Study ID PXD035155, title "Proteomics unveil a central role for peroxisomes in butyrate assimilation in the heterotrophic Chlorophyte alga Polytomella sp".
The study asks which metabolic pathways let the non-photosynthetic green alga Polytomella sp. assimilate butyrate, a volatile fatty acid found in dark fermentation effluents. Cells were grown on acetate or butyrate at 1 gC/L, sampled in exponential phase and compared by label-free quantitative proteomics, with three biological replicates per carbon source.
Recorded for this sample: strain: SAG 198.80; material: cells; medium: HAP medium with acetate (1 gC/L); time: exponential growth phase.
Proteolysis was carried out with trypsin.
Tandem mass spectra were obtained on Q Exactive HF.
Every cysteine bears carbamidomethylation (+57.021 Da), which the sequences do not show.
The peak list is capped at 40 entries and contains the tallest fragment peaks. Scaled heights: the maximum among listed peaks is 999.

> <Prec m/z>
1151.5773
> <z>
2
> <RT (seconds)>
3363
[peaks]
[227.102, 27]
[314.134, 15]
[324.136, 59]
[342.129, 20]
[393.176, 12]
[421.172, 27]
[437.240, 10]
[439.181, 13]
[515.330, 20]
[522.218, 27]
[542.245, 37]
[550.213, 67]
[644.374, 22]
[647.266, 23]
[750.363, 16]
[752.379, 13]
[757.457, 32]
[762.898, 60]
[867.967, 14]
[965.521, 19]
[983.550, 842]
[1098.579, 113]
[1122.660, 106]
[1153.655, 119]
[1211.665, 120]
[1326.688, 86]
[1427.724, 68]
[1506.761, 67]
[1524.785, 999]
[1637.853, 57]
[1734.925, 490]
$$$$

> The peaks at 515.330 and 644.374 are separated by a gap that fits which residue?
The gap equals 129.044 and corresponds to glutamate (E), which has a residue mass of 129.043.

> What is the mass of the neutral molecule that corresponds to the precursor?
2301.140 Da, which is the difference m/z − 1.00728 multiplied by 2.

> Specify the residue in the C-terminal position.
Arginine, i.e. R.

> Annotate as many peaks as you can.
y4 = 515.330 | y5 = 644.374 | y6 = 757.457 | y8 = 983.550 | y9 = 1098.579 | y10 = 1211.665 | y11 = 1326.688 | y12 = 1427.724 | y13 = 1524.785 | y13^2+ = 762.898 | y15 = 1734.925 | y15^2+ = 867.967 | b2 = 227.102 | b3 = 342.129 | b4 = 439.181 | b4-H2O = 421.172 | b5-H2O = 550.213 | b6-H2O = 647.266 | a3 = 314.134 | internal-PEPL = 437.240 | internal-PTDLD = 542.245

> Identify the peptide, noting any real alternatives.
EPDPEPLPTDLDPEIENLIR, probability 99%

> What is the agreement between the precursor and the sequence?
The computed m/z is 1151.5761; the error is therefore +1.1 ppm.

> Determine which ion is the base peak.
The signal at m/z 1524.785 corresponds to y13, namely the last 13 residues (PTDLDPEIENLIR), charge 1+.

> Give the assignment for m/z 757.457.
You are looking at y6 at m/z 757.457, which corresponds to the last 6 residues (IENLIR), charge 1+.